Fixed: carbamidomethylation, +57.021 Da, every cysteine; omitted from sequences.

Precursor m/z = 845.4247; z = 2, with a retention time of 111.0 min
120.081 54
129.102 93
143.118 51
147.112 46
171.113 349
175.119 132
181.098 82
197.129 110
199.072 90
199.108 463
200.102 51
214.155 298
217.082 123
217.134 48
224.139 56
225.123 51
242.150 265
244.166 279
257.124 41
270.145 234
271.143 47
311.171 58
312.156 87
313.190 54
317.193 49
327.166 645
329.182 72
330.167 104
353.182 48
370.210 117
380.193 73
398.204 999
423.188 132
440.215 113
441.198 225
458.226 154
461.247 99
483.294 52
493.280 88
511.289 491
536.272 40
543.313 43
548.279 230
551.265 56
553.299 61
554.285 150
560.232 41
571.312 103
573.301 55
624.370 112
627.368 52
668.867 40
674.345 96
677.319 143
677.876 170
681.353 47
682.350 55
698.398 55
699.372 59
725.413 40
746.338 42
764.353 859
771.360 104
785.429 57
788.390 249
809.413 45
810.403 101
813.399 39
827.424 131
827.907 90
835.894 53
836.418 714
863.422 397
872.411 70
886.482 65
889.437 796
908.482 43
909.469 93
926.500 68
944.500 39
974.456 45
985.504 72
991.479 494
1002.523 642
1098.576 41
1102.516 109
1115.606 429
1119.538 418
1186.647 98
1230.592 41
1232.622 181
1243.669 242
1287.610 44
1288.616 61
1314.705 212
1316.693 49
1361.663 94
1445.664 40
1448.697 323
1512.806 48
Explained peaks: {"y1 +R": 175.12, "y3 +AA": 317.19, "y5 +GS": 461.25, "y6 +S": 548.28, "y7 +E": 677.32, "y8 +S": 764.35, "y9 +V": 863.42, "y10 +Q": 991.48, "y11 +Q": 1119.54, "y12 +L": 1232.62, "y13 +E": 1361.66, "y14 +S": 1448.70, "b2 +QL": 242.15, "b3 +S": 329.18, "b4 +E": 458.23, "b5 +L": 571.31, "b6 +Q": 699.37, "b7 +Q": 827.42, "b8 +V": 926.50, "y8-H2O": 746.34, "y10-NH3": 974.46, "y11-NH3": 1102.52, "y11-H2O²⁺": 551.27, "b2-H2O": 224.14, "b2-NH3": 225.12, "b3-H2O": 311.17, "b3-NH3": 312.16, "b4-H2O": 440.22, "b4-NH3": 441.20, "b5-H2O": 553.30, "b5-NH3": 554.29, "b6-H2O": 681.35, "b7-H2O": 809.41, "b7-NH3": 810.40, "b8-H2O": 908.48, "b8-NH3": 909.47, "a2": 214.16, "a5": 543.31, "precursor-H2O²⁺": 836.42, "int(SE-H2O)": 199.07, "int(SE)": 217.08, "int(QQ)": 257.12, "int(LSE)": 330.17, "int(LQQ)": 370.21}
Suggested sequence: QLSELQQVSESGSAAR
Reliability: 99%
Modifications: none
Molecular formula: C68H116N22O28
Error: +1.1 ppm
Matched intensity: 45%
Residues whose order the peaks leave open: Q1-L2, G12-S13

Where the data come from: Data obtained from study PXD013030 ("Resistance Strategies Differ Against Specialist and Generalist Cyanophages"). Recorded for this sample: organism: Synechococcus; treatment: cyanophage infection. The protease here was trypsin. Acquisition details: instrument Q Exactive, fragmentation HCD.